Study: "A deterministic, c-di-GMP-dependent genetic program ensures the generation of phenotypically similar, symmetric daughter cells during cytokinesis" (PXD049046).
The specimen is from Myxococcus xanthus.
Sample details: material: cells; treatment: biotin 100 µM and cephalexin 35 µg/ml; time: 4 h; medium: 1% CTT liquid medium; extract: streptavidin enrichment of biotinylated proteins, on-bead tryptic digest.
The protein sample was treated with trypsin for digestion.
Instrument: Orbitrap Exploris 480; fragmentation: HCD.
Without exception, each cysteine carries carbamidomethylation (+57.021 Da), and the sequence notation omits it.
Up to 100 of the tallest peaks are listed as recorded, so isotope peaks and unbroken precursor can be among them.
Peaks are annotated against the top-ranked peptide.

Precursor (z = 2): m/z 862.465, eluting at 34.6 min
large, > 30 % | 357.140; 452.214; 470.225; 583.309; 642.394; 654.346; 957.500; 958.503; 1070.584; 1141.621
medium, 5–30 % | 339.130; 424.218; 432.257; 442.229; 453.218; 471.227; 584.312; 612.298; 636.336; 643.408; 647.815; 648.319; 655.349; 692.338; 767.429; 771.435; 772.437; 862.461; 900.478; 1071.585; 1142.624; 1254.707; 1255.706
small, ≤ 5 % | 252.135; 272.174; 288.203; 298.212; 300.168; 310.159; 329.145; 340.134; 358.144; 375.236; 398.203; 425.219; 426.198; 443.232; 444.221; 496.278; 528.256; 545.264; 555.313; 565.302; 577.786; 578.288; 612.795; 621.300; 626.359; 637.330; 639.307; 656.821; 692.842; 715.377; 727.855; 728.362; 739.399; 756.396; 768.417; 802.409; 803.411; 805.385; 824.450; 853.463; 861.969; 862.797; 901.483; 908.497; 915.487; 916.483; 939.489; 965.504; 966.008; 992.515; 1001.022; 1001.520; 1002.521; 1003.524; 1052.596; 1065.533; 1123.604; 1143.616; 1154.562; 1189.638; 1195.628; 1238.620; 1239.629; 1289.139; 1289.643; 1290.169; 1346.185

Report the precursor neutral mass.
Subtract 1.00728 from the m/z and multiply the result by 2: 1722.915 Da.

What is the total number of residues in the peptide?
Length: 17 residues.

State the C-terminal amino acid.
R, arginine.

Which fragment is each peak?
957.500 y9 | 1141.621 y11 | 1070.584 y10 | 470.225 b5 | 583.309 b6 | 654.346 b7 | 452.214 b5-H2O | 642.394 y6 | 958.503 y9 M+1 | 357.140 b4 | 1142.624 y11 M+1 | 339.130 b4-H2O | 1071.585 y10 M+1 | 1254.707 y12 | 771.435 y7 | 900.478 y8 | 862.461 precursor^2+ | 442.229 y8-NH3^2+ | 1255.706 y12 M+1 | 432.257 y4 | 584.312 b6 M+1 | 655.349 b7 M+1 | 471.227 b5 M+1 | 767.429 b8 | 636.336 b7-H2O | 453.218 b5-H2O M+1 | 772.437 y7 M+1 | 288.203 y2 | 901.483 y8 M+1 | 555.313 a6 | 565.302 b6-H2O | 329.145 a4 | 358.144 b4 M+1 | 375.236 y3 | 824.450 b9 | 939.489 y9-H2O | 853.463 precursor-H2O^2+ | 298.212 LLA internal | 1123.604 y11-H2O | 340.134 b4-H2O M+1

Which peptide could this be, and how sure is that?
(pyro)-QSGTLLALGEEPIGSLR (99%)

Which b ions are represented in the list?
b4, b5, b6, b7, b8 and b9.

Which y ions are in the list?
y2, y3, y4, y6, y7, y8, y9, y10, y11 and y12.

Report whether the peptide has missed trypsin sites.
No.